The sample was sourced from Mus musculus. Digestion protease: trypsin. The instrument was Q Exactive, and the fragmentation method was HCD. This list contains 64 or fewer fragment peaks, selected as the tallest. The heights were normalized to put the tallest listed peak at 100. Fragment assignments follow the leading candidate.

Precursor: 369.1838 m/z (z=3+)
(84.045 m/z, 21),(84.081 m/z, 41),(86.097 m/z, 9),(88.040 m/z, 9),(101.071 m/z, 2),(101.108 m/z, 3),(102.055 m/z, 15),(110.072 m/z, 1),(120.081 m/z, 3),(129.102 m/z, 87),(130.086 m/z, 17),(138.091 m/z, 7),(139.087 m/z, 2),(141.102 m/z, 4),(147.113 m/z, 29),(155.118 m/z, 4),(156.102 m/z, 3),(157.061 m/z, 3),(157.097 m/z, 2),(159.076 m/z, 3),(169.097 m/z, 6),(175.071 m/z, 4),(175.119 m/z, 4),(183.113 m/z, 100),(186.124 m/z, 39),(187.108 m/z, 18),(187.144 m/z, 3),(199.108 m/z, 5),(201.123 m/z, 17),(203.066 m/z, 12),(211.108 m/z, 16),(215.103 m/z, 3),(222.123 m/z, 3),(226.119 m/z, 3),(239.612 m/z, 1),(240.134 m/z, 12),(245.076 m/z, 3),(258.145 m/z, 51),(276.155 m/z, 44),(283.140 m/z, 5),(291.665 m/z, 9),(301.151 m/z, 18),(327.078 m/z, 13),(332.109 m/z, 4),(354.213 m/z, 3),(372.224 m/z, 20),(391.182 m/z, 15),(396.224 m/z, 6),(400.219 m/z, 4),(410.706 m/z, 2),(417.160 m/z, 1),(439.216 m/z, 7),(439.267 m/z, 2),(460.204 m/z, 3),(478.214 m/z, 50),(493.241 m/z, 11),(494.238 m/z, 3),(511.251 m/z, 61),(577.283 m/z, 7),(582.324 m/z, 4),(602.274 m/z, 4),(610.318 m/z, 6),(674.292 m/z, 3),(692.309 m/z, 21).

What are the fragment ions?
[(84.05, "E-H2O immonium"), (84.08, "K-NH3 immonium"), (88.04, "D immonium"), (101.11, "K immonium"), (102.06, "a1"), (129.10, "y1-H2O"), (130.09, "y1-NH3"), (147.11, "y1"), (157.10, "internal-VG"), (169.10, "internal-VS-H2O"), (175.07, "internal-SD-CO"), (186.12, "internal-GK"), (187.11, "internal-VS"), (199.11, "b4-NH3++"), (201.12, "a2"), (203.07, "internal-SD"), (211.11, "b2-H2O"), (215.10, "internal-DV"), (239.61, "y4++"), (245.08, "internal-DE"), (258.15, "a3"), (276.16, "y2"), (301.15, "internal-GKD"), (332.11, "internal-SDE"), (391.18, "y3"), (396.22, "b4-H2O"), (400.22, "internal-VGKD"), (410.71, "y7++"), (417.16, "internal-DVSD"), (439.22, "y8++"), (460.20, "y4-H2O"), (478.21, "y4"), (511.25, "b5-H2O"), (577.28, "y5"), (610.32, "b6-H2O"), (674.29, "y6-H2O"), (692.31, "y6")]

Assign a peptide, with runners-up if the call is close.
EVGKDVSDEK (0.99)

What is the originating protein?
Citrate synthase, mitochondrial (Cs, Q9CZU6), residues 318 to 327.

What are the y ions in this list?
y1, y2, y3, y4, y5, y6, y7 and y8.